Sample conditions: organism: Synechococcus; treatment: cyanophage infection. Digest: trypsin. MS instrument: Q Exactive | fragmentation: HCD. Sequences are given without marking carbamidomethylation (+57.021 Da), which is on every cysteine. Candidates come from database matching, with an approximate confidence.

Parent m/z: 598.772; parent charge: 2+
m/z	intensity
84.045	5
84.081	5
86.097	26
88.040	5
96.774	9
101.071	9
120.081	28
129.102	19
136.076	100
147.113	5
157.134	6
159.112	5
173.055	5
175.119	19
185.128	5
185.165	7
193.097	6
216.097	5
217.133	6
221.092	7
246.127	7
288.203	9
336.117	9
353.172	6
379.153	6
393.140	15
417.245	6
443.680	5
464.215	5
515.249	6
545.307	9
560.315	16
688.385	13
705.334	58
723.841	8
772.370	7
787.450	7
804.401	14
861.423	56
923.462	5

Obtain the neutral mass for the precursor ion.
Taking the proton mass 1.00728 off the m/z and then multiplying by 2 gives 1195.529 Da.

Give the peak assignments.
  175.12 y1+ +R
  288.20 y2+ +L
  417.25 y3+ +E
  545.31 y4+ +Q
  705.33 y5+ +C
  353.17 y5++
  804.40 y6+ +V
  861.42 y7+ +G
  173.06 b2+ +DG
  336.12 b3+ +Y
  393.14 b4+ +G
  88.04 a1+
  193.10 internal-GY-CO
  221.09 internal-GY
  84.05 imm E-H2O
  86.10 imm L/I
  101.07 imm Q
  136.08 imm Y

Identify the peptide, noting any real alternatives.
DGYGVCQELR (0.99)

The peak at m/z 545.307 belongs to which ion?
Peak m/z 545.307 -> y4+: the last 4 residues (QELR), charge 1+.

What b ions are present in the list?
b2, b3 and b4.